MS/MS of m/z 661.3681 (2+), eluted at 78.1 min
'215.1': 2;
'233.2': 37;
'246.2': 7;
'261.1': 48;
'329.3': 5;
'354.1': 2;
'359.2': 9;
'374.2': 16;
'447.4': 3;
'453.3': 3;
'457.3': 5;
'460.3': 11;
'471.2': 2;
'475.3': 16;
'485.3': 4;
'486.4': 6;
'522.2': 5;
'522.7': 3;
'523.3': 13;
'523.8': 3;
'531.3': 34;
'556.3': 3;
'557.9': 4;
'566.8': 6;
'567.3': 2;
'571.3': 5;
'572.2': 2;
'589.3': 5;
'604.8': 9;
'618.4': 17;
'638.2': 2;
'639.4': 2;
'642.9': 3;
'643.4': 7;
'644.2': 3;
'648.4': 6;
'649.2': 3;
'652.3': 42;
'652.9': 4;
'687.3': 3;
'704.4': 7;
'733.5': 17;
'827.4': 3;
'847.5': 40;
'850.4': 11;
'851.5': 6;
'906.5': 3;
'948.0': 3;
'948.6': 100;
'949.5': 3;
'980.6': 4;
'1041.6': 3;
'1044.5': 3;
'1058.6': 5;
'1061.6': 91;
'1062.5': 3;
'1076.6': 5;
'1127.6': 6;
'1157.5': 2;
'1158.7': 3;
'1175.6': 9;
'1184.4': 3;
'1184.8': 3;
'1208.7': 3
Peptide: LFITNDSATIVK
Confidence: 99%
Could also be: nothing close
Formula: C60H100N14O19 | Theoretical neutral mass: 1320.7289 Da | Mass error: -5.5 ppm | Matched intensity: 80% | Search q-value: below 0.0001 | Protein match: CCT-theta (AB1Y20_011007, A0AB34IKJ1) | Protein's organism: Prymnesium parvum | Observed mass: 1320.722 Da | Residues whose order the peaks leave open: none
Identified fragments:
'215.1': 2 = ?;
'233.2': 37 = a2;
'246.2': 7 = y2;
'261.1': 48 = b2;
'329.3': 5 = ?;
'354.1': 2 = ?;
'359.2': 9 = y3;
'374.2': 16 = b3;
'447.4': 3 = a4;
'453.3': 3 = ?;
'457.3': 5 = b4-H2O;
'460.3': 11 = y4;
'471.2': 2 = ?;
'475.3': 16 = b4;
'485.3': 4 = ?;
'486.4': 6 = ?;
'522.2': 5 = ?;
'522.7': 3 = ?;
'523.3': 13 = ?;
'523.8': 3 = ?;
'531.3': 34 = y5;
'556.3': 3 = ?;
'557.9': 4 = ?;
'566.8': 6 = ?;
'567.3': 2 = ?;
'571.3': 5 = b5-H2O;
'572.2': 2 = b5-H2O isotope;
'589.3': 5 = b5;
'604.8': 9 = y11(2+);
'618.4': 17 = y6;
'638.2': 2 = ?;
'639.4': 2 = ?;
'642.9': 3 = ?;
'643.4': 7 = ?;
'644.2': 3 = ?;
'648.4': 6 = ?;
'649.2': 3 = ?;
'652.3': 42 = precursor-H2O(2+);
'652.9': 4 = ?;
'687.3': 3 = b6-NH3;
'704.4': 7 = b6;
'733.5': 17 = y7;
'827.4': 3 = ?;
'847.5': 40 = y8;
'850.4': 11 = ?;
'851.5': 6 = ?;
'906.5': 3 = ?;
'948.0': 3 = ?;
'948.6': 100 = y9;
'949.5': 3 = y9 isotope;
'980.6': 4 = ?;
'1041.6': 3 = ?;
'1044.5': 3 = y10-NH3;
'1058.6': 5 = b10-H2O;
'1061.6': 91 = y10;
'1062.5': 3 = y10 isotope;
'1076.6': 5 = b10;
'1127.6': 6 = ?;
'1157.5': 2 = ?;
'1158.7': 3 = b11-NH3;
'1175.6': 9 = b11;
'1184.4': 3 = ?;
'1184.8': 3 = ?;
'1208.7': 3 = y11

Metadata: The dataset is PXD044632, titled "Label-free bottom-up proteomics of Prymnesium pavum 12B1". Derived from Prymnesium parvum. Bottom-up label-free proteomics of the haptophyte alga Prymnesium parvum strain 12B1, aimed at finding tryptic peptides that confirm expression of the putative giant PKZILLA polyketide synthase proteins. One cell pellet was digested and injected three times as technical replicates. The sample: strain: 12B1; material: lyophilized cell pellet; extract: tryptic peptides (urea/SDS lysate). Digestion enzyme: trypsin. These are CID spectra acquired on Orbitrap Fusion. Fragment m/z values are accurate only to about 0.5.